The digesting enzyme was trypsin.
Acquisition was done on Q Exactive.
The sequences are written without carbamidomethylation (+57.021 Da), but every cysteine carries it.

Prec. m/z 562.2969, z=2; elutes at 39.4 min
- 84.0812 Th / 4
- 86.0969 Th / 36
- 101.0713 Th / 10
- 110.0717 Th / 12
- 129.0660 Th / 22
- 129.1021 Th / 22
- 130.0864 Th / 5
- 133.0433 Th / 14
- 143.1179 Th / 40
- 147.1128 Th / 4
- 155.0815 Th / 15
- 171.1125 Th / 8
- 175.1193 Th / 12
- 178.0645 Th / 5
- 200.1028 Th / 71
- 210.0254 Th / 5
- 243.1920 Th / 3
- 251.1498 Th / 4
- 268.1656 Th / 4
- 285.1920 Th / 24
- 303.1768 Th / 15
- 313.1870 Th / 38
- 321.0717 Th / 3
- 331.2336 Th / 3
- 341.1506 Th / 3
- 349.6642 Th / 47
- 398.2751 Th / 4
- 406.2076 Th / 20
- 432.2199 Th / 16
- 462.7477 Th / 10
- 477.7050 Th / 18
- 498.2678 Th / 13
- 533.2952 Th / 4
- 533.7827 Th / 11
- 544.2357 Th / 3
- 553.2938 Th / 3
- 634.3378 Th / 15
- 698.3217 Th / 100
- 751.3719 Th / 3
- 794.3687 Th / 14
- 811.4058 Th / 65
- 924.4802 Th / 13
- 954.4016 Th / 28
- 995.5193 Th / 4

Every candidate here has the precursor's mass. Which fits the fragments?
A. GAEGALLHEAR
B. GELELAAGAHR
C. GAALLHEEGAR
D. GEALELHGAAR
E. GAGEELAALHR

Answer: C (GAALLHEEGAR). Matching the b and y ions to the spectrum gives 5 for A, 2 for B, 15 for C, 2 for D and 5 for E.

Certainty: secure
Annotation: 175.12 y1, 303.18 y3, 432.22 y4, 698.32 y6, 349.66 y6++, 811.41 y7, 406.21 y7++, 924.48 y8, 462.75 y8++, 995.52 y9, 498.27 y9++, 533.78 y10++, 129.07 b2, 200.10 b3, 313.19 b4, 544.24 y5-NH3, 341.15 y6-NH3++, 101.07 a2, 285.19 a4, 553.29 p-H2O++, 251.15 internal LH, 86.10 Imm-L/I, 110.07 Imm-H